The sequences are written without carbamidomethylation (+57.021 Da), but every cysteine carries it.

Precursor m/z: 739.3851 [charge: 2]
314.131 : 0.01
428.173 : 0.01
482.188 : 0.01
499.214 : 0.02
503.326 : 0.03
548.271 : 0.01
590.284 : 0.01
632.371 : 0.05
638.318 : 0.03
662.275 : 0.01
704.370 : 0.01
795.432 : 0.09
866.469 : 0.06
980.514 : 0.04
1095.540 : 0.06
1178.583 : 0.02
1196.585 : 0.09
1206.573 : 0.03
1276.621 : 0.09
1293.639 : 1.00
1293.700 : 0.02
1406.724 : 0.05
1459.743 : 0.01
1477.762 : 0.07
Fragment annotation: 314.131 int. PTD, 428.173 int. PTDN, 499.214 int. PTDNA, 503.326 y4, 548.271 y9^2+, 590.284 y10-17^2+, 632.371 y5, 638.318 y11-18^2+, 662.275 int. PTDNAY, 795.432 y6, 866.469 y7, 980.514 y8, 1095.540 y9, 1178.583 y10-18, 1196.585 y10, 1276.621 y11-17, 1293.639 y11, 1406.724 y12, 1477.762 precursor
Plausible peptides: {"ALPTDNAYESLKR": "confident, 99%"}
Modified residues: none; Theoretical neutral mass: 1476.7573 Da; Precursor mass error: -1.1 ppm; Backbone bonds with an ion: 9 of 12; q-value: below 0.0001

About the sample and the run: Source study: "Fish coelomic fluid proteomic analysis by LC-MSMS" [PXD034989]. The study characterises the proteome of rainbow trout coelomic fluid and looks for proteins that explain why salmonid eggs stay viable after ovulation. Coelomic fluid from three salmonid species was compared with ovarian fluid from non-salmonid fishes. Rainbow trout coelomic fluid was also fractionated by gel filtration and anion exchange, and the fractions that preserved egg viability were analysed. Peptides were produced with trypsin as the protease. The data come from timsTOF Pro.